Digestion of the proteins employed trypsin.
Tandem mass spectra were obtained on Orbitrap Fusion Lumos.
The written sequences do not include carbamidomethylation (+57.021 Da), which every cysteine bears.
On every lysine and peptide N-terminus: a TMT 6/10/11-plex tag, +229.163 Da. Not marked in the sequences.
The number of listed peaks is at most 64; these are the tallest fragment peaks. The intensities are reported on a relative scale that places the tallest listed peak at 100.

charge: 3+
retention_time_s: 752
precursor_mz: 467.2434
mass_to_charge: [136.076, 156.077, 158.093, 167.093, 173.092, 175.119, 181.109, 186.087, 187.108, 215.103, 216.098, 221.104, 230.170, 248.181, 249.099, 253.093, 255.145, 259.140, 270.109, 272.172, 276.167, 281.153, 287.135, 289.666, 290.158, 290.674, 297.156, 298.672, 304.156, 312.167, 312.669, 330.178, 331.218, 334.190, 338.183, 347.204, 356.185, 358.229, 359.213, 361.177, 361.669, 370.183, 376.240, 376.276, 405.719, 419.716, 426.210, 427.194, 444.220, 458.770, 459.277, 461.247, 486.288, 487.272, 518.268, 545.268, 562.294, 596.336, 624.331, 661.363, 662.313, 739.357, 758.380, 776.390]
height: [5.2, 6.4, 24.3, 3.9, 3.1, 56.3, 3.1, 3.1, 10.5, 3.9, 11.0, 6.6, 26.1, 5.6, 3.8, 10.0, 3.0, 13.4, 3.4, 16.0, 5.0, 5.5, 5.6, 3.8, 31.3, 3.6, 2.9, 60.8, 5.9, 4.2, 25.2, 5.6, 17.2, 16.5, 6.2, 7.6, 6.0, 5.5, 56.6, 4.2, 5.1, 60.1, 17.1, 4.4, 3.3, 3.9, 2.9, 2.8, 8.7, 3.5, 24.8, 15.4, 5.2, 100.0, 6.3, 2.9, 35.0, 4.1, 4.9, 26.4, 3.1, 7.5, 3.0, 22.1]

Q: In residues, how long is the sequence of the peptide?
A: Its length is 10 residues.

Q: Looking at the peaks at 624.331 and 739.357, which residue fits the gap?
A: The gap equals 115.026 and corresponds to aspartate (D), which has a residue mass of 115.027.

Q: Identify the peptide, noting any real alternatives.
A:
1. EQHDVTNATR (99%)

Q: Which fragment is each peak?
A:
m/z 175.119: y1
m/z 276.167: y2
m/z 347.204: y3
m/z 461.247: y4
m/z 562.294: y5
m/z 661.363: y6
m/z 776.390: y7
m/z 359.213: b1
m/z 487.272: b2
m/z 624.331: b3
m/z 312.669: b3++
m/z 739.357: b4
m/z 370.183: b4++
m/z 419.716: b5++
m/z 158.093: y1-NH3
m/z 259.140: y2-NH3
m/z 330.178: y3-NH3
m/z 444.220: y4-NH3
m/z 545.268: y5-NH3
m/z 758.380: y7-H2O
m/z 304.156: b3-NH3++
m/z 361.177: b4-H2O++
m/z 361.669: b4-NH3++
m/z 331.218: a1
m/z 459.277: a2
m/z 596.336: a3
m/z 173.092: int. AT
m/z 186.087: int. NA
m/z 187.108: int. DV-CO
m/z 215.103: int. DV
m/z 216.098: int. TN
m/z 253.093: int. HD
m/z 287.135: int. TNA
m/z 230.170: intact tag

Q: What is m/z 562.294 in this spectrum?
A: Ion: y5. m/z: 562.294. Corresponds to the last 5 residues (TNATR), charge 1+.

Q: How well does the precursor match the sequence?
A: The calculated value is m/z 467.2424, and the resulting error is +2.1 ppm.